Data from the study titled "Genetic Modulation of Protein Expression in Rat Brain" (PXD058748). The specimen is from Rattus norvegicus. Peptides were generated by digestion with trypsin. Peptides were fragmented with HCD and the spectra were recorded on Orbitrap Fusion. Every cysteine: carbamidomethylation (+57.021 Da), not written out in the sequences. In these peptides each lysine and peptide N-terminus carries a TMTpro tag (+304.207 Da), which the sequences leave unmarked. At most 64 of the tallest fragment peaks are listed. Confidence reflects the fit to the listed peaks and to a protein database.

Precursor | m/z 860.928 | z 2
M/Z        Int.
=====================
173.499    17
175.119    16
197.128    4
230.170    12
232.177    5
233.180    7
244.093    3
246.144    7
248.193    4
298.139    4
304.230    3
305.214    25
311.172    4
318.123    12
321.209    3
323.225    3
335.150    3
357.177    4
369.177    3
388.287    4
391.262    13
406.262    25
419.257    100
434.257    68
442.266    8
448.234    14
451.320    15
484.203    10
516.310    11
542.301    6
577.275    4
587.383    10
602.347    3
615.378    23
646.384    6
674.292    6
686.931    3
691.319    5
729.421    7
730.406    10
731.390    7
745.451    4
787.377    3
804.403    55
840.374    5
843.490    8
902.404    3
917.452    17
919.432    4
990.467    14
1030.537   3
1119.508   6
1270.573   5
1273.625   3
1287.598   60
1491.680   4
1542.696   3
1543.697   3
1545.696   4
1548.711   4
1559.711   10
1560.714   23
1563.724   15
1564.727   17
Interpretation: EPAEADINELCR
Probability: 0.99
Modified residues: only the fixed ones; Chemical formula: C65[13C]7H118N18[15N]2O26S; Calculated monoisotopic mass: 1719.8422 Da; Matched intensity: 50%; Bond coverage: 10 of 11; Taxon: Rattus norvegicus; Order taken from the database: P2-A3
Peak identities: y1 = 175.119 | int(NE) = 244.093 | int(PAE) = 298.139 | tag ion = 305.214 | y2-NH3 = 318.123 | y2 = 335.150 | int(INE) = 357.177 | int(PAEA) = 369.177 | a1 = 406.262 | b1 = 434.257 | y3 = 448.234 | int(PAEAD) = 484.203 | y4 = 577.275 | b3 = 602.347 | y5-NH3 = 674.292 | y5 = 691.319 | b4 = 731.390 | y6-NH3 = 787.377 | y6 = 804.403 | y7-NH3 = 902.404 | b6 = 917.452 | y7 = 919.432 | y8 = 990.467 | b7 = 1030.537 | y9 = 1119.508 | y11-NH3 = 1270.573 | b9 = 1273.625 | y11 = 1287.598